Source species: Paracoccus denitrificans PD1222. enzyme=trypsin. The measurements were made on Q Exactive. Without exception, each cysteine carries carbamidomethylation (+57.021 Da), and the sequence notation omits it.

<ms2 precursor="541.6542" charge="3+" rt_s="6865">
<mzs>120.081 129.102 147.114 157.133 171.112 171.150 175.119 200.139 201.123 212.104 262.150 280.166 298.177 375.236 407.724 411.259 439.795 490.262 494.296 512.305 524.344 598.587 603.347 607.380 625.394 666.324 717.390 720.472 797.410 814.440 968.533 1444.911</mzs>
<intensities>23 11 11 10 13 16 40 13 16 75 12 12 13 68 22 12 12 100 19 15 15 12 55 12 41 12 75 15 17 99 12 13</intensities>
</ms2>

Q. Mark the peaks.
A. 175.119 is y1, 262.150 is y2, 375.236 is y3, 490.262 is y4, 603.347 is y5, 717.390 is y6, 814.440 is y7, 407.724 is y7^2+, 512.305 is b5, 625.394 is b6, 797.410 is y7-NH3, 494.296 is b5-H2O, 607.380 is b6-H2O, 720.472 is b7-H2O, 171.112 is a2, 201.123 is internal LS, 212.104 is internal PN, 280.166 is internal PLS-H2O, 298.177 is internal PLS, 411.259 is internal PLSL, 524.344 is internal PLSLI

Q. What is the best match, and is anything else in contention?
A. TPLSLILAPNIDLSR
Confidence: very strong, 99%

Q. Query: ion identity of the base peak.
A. mz=490.262; ion=y4; description=the last 4 residues (DLSR), charge 1+

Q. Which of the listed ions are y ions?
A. y1, y2, y3, y4, y5, y6 and y7.

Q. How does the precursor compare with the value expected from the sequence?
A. The m/z should be 541.6540 in theory, so the error is +0.3 ppm.

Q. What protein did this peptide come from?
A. Outer membrane lipoprotein carrier protein LolA (Pden_2669, A1B5G2), residues 103 to 117.